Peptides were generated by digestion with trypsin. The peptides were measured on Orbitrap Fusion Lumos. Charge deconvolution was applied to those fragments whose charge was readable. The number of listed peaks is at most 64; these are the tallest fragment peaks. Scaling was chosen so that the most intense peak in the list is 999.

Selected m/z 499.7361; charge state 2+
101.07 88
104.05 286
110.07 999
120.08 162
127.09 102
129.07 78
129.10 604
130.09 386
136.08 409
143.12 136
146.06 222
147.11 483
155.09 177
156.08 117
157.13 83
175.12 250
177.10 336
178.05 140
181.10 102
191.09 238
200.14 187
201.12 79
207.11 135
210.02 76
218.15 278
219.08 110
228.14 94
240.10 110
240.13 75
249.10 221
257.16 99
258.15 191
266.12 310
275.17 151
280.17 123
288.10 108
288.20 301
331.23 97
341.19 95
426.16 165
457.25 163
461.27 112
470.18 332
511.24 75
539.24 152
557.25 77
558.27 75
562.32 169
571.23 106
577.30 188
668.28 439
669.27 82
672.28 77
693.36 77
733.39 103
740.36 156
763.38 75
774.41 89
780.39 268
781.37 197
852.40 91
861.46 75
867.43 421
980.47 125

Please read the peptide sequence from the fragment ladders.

The precursor is at m/z 499.7361, its charge is 2+, and its neutral mass is 997.458 Da.

y ladder from the C-terminus, baseline water + proton = 19.018:
y1 147.11: +128.09 = K
y2 275.17: +128.06 = Q
y4 461.27: +186.10 = a gap (could be S + V, in either order)
y5 562.32: +101.05 = T
y6 693.36: +131.04 = M
y7 780.39: +87.03 = S
y8 867.43: +87.04 = S
Difference between MH+ and the last y ion: 131.03 = M

These steps get as far as MSSMT[gap 186.10]QK, leaving the gaps open.

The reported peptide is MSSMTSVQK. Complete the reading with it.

186.10 = SV (calculated 186.100)
Total: 997.457 Da calculated, 997.458 Da from the precursor.

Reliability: very strong
Matched peaks:
129.10,y1-18
147.11,y1
867.43,y8
130.09,y1-17
104.05,M immonium
780.39,y7
191.09,a2
258.15,y2-17
562.32,y5
275.17,y2
461.27,y4
219.08,b2
288.10,b3-18
257.16,y2-18
101.07,Q immonium
693.36,y6